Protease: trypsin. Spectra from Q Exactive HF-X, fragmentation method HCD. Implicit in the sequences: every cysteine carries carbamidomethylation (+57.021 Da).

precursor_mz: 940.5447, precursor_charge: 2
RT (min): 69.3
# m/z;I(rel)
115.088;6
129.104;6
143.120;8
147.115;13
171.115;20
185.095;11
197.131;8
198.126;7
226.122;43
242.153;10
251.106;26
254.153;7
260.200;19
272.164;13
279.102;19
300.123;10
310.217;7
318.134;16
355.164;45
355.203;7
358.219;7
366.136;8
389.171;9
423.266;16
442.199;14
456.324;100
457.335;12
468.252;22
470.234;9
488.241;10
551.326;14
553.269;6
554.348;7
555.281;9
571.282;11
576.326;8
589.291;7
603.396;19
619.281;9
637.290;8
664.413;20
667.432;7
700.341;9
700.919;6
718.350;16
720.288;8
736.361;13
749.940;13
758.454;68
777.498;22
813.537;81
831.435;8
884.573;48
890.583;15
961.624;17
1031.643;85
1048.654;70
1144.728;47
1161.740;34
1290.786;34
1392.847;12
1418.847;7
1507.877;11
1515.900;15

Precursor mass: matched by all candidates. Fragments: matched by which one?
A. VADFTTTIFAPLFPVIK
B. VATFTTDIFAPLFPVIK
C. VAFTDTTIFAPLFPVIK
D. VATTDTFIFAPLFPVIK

Best fit: D

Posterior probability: 99%
Ions assigned:
mz,ion
147.12,y1
260.20,y2
456.32,y4
603.40,y5
813.54,y7
884.57,y8
1031.64,y9
1144.73,y10
1392.85,y12
1507.88,y13
171.12,b2
272.16,b3
488.24,b5
589.29,b6
736.36,b7
129.10,y1-H2O
254.15,b3-H2O
355.20,b4-H2O
470.23,b5-H2O
571.28,b6-H2O
718.35,b7-H2O
831.44,b8-H2O
143.12,a2
197.13,internal PV
300.12,internal TTD-H2O
310.22,internal PVI
318.13,internal TTD
358.22,internal PLF
389.17,internal ATTD
667.43,internal PLFPVI